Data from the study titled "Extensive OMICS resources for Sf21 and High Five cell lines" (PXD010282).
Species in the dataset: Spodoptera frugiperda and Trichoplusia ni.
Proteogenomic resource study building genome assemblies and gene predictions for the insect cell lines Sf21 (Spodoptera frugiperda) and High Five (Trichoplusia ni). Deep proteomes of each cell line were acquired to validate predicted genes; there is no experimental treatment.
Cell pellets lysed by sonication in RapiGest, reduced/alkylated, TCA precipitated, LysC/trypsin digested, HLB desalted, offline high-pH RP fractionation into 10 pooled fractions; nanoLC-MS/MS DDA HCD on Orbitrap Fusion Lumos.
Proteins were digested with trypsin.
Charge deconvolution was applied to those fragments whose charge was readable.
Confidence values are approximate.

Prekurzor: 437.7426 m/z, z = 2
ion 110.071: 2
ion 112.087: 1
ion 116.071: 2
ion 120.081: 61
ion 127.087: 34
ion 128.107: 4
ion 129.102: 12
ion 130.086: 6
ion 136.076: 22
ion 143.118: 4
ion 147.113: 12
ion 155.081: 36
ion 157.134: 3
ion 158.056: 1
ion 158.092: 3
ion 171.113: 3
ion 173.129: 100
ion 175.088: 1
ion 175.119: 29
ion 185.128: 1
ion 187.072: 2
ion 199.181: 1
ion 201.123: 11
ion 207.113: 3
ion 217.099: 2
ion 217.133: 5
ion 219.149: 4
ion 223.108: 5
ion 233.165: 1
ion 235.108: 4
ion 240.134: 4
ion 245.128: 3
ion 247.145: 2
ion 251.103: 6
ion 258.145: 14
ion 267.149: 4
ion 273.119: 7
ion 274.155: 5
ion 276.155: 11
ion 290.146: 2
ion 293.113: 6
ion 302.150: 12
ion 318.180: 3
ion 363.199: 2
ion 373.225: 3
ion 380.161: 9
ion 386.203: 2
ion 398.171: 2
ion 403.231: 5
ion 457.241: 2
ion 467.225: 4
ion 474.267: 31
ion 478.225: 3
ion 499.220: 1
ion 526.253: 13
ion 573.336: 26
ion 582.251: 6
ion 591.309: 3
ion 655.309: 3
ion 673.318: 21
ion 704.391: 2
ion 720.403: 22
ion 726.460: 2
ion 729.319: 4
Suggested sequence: GPFVAIDR
Match probability: 99%
Modified residues: none
Molecular formula: C40H63N11O11
Monoisotopic mass: 873.4709 Da
Precursor mass error: -0.2 ppm
Backbone bonds with an ion: 6 of 7
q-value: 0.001
Measured neutral mass: 873.471 Da
Order taken from the database: G1-P2
Fragment annotation: Imm-R-NH3 (112.087), Imm-F (120.081), a2 (127.087), internal-VA-CO (143.118), b2 (155.081), internal-AI-CO (157.134), y1-NH3 (158.092), internal-VA (171.113), y1 (175.119), internal-AI (185.128), internal-PF-CO (217.133), internal-FV-CO (219.149), internal-PF (245.128), internal-FV (247.145), y2-NH3 (273.119), a3 (274.155), y2 (290.146), b3 (302.150), internal-FVA (318.180), y3-NH3 (386.203), y3 (403.231), y4-NH3 (457.241), y4 (474.267), y5 (573.336), y6 (720.403)